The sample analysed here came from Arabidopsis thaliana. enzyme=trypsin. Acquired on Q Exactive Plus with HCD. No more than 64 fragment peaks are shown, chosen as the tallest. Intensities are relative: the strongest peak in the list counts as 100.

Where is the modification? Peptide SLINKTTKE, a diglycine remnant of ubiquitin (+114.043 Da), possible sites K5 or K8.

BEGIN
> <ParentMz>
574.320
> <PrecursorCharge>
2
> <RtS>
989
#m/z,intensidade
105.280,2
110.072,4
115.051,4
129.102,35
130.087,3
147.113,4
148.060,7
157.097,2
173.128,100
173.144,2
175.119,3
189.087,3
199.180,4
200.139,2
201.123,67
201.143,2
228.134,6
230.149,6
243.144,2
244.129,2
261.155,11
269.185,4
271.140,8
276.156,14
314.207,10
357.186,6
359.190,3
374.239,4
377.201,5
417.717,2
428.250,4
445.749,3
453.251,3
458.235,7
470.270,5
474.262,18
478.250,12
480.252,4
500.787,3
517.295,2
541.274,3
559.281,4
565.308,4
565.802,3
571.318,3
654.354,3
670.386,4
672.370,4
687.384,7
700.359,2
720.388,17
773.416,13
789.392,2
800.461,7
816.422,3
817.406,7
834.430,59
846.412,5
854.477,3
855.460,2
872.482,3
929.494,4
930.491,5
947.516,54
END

Assigned site K5: SLINK(gg)TTKE. y2 at 276.156, y3 at 377.201 and y4 at 478.250 can be explained by K5 but not by K8.

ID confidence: 99%
Assigned peaks:
mz,ion
148.06,y1
276.16,y2
377.20,y3
478.25,y4
720.39,y5
834.43,y6
417.72,y6^2
947.52,y7
474.26,y7^2
201.12,b2
314.21,b3
428.25,b4
670.39,b5
872.48,b7
359.19,y3-H2O
816.42,y6-H2O
817.41,y6-NH3
930.49,y7-NH3
854.48,b7-H2O
855.46,b7-NH3
173.13,a2
565.80,parent-NH3^2
200.14,int IN-CO
228.13,int IN
230.15,int TK
357.19,int NK(gg)
458.24,int NK(gg)T
470.27,int INK(gg)
559.28,int NK(gg)TT
571.32,int INK(gg)T